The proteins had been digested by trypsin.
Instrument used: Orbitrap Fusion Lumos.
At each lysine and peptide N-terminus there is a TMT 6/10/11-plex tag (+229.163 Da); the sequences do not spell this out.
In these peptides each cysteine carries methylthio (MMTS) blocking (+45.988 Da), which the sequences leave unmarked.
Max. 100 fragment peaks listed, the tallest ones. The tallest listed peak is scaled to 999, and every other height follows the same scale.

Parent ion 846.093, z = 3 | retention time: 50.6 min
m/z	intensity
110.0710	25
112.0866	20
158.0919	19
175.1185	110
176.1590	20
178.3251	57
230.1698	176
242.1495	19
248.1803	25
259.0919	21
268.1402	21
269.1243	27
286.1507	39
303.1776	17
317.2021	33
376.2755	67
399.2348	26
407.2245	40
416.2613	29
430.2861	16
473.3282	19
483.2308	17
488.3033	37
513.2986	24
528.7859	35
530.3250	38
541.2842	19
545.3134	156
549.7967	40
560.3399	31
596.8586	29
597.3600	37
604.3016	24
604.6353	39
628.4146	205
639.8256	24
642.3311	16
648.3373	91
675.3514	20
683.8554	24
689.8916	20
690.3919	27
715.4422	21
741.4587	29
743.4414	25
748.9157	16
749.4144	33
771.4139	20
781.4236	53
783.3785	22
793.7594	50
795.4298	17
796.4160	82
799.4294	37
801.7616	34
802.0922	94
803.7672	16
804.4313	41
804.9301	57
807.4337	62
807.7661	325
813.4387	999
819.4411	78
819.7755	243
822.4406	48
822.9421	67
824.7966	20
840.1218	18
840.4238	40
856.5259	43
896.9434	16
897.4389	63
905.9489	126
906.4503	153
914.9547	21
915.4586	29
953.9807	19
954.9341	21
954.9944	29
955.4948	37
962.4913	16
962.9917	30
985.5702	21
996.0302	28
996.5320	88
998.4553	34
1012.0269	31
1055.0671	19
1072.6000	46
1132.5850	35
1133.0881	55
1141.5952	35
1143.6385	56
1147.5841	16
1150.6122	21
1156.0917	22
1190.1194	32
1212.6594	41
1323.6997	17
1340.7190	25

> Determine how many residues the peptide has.
The peptide has 20 residues.

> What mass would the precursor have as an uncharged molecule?
2535.257 Da, where the mass equals 3 times (m/z − 1.00728).

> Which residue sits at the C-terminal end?
Arginine (R)

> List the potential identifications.
GSRPADERQS(ph)ASELDLVLQR
Posterior probability: 99%

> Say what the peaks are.
y1 175.1185; y2 303.1776; y3 416.2613; y5 628.4146; y6 743.4414; y7 856.5259; y8 985.5702; y9 1072.6000; y10 1143.6385; b3 530.3250; b6 813.4387; b6++ 407.2245; b8++ 549.7967; b15++ 954.9341; y1-NH3 158.0919; y2-NH3 286.1507; y3-NH3 399.2348; y11-H3PO4 1212.6594; y12-H3PO4 1340.7190; y13-H3PO4++ 748.9157; y17-H3PO4++ 954.9944; b3-NH3 513.2986; b6-H2O 795.4298; b6-NH3 796.4160; b8-NH3++ 541.2842; b10-H3PO4++ 648.3373; b11-H3PO4++ 683.8554; b15-H3PO4++ 905.9489; b16-H3PO4++ 962.4913; b17-H3PO4++ 1012.0269; precursor-NH3+++ 840.4238; internal-LQ 242.1495; imm R-NH3 112.0866; whole tag 230.1698; b15-H3PO4++ isotope 906.4503; y17-H3PO4++ isotope 955.4948; b16-H3PO4++ isotope 962.9917

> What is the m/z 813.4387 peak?
The m/z 813.4387 peak is b6, meaning the first 6 residues (GSRPAD), charge 1+.